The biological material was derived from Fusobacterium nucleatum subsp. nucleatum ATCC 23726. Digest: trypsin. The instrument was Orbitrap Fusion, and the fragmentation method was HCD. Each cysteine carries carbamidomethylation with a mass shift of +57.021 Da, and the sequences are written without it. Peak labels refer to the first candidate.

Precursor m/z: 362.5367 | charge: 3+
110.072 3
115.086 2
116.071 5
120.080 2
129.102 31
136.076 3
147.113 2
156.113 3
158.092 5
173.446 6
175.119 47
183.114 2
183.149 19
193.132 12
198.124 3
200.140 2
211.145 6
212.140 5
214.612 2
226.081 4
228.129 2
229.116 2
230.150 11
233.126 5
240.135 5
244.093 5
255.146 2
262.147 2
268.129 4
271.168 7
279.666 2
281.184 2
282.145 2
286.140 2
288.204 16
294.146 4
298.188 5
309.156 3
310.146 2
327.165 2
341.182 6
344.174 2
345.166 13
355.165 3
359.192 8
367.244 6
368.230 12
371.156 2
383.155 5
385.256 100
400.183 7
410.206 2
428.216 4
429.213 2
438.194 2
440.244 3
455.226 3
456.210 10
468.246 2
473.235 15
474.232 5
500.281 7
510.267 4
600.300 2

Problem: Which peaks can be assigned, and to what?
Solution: 175.119 [y1]; 288.204 [y2]; 385.256 [y3]; 193.132 [y3^2]; 500.281 [y4]; 230.150 [b2]; 359.192 [b3]; 473.235 [b4]; 158.092 [y1-17]; 367.244 [y3-18]; 368.230 [y3-17]; 212.140 [b2-18]; 341.182 [b3-18]; 455.226 [b4-18]; 456.210 [b4-17]; 183.149 [internal-PI-28]; 211.145 [internal-PI]; 226.081 [internal-EN-18]; 244.093 [internal-EN]

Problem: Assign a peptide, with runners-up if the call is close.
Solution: TKENIDPIR
Confidence: 98%
Next best: -

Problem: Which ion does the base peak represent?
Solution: The annotation at m/z 385.256 is y3, which stands for the last 3 residues (PIR), charge 1+.

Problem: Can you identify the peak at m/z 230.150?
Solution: m/z 230.150: b2, the first 2 residues (TK), charge 1+.